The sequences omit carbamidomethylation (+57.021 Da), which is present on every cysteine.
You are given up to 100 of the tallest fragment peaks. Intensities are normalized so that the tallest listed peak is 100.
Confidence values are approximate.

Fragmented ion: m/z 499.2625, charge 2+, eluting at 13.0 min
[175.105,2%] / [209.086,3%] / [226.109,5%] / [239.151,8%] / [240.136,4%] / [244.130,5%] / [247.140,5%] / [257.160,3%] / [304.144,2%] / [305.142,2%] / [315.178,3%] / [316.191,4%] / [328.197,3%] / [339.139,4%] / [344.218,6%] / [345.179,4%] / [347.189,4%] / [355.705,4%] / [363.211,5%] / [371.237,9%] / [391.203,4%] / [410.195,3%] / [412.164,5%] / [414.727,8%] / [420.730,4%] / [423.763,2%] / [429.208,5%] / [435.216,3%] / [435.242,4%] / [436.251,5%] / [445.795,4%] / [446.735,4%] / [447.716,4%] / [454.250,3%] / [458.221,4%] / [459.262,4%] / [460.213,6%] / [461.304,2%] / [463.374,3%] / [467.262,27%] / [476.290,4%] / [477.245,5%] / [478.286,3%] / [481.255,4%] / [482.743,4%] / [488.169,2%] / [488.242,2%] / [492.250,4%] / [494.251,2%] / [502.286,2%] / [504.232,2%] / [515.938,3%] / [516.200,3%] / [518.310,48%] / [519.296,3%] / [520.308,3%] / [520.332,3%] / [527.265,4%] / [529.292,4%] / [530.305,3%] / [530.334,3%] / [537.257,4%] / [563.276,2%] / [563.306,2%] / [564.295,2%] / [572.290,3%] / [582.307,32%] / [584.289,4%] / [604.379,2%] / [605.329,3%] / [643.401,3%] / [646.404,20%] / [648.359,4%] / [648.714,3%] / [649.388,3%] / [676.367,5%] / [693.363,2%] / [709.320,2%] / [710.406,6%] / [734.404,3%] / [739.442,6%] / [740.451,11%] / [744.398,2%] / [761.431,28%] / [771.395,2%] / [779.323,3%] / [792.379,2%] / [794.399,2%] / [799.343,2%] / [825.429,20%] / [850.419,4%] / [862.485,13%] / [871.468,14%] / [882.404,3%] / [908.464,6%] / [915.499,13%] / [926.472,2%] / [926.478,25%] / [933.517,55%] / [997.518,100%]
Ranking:
* ATDKFIM[+15.9949]R 99%
Chemical formula: C43H72N12O13S
Error: +4.2 ppm
Intensity explained: 46%
Bonds covered: 6 of 7
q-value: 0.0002
From protein: Large ribosomal subunit protein uL2 (rplB, Q57CR1)
Protein's organism: Brucella abortus
Peak identities: {"precursor": 997.52, "y4-CH4SO": 518.31, "y4": 582.31, "y6-CH4SO": 761.43, "precursor-CH4SO^2": 467.26, "y7": 926.48, "y5-CH4SO": 646.40, "y6": 825.43, "y7-H2O": 908.46, "y5": 710.41, "b6": 676.37, "y3": 435.24, "y5^2": 355.71, "y5-NH3^2": 347.19, "y2-H2O": 304.14, "y4-H2O": 564.30}

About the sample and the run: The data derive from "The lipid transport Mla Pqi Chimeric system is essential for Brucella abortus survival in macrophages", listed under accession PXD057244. Organism of origin: Brucella abortus. Conditions of this sample: material: cell lysate; extract: Strep-tag affinity pull-down of MpcA (MagStrep XT beads). Peptides were produced with trypsin as the protease. Analysis was carried out on timsTOF Pro.